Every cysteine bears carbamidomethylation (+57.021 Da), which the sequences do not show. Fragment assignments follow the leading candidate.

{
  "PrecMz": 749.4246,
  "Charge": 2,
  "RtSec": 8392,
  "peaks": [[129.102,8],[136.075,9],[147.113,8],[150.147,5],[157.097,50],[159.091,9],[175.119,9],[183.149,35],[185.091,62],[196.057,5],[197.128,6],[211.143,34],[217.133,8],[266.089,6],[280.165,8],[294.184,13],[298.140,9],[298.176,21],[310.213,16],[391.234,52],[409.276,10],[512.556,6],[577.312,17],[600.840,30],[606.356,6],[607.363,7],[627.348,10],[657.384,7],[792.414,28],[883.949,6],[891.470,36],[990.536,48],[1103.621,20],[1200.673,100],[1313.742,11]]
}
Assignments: 147.113 y1 +K; 294.184 y2 +F; 391.234 y3 +P; 577.312 y4 +W; 891.470 y7 +VNT; 990.536 y8 +V; 1103.621 y9 +L; 1200.673 y10 +P; 600.840 y10 2+; 657.384 y11 2+ +L; 185.091 b2 +SP; 298.176 b3 +L; 129.102 y1-H2O; 280.165 b3-H2O; 157.097 a2; 183.149 internal PL-CO; 211.143 internal PL; 310.213 internal PLV; 159.091 imm. W
First choice: SPLPLVVNTWPFK
Match confidence: 99%
Theoretical neutral mass: 1496.8391 Da
Precursor mass error: -3.0 ppm
Explained intensity: 80%
Bonds covered: 9 of 12
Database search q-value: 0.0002
Source protein: N(4)-(beta-N-acetylglucosaminyl)-L-asparaginase (AGA, P20933)
Observed mass: 1496.835 Da
Order taken from the database: S1-P2, V7-T9

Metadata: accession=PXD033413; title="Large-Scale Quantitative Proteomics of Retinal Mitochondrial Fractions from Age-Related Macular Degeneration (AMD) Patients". The sample was taken from Homo sapiens. The sample: material: retinal pigment epithelium, organelle-enriched fraction; clinical group: no AMD (Minnesota Grading System stage 1). The proteins had been digested by trypsin. Instrument for these spectra: Orbitrap Fusion Lumos.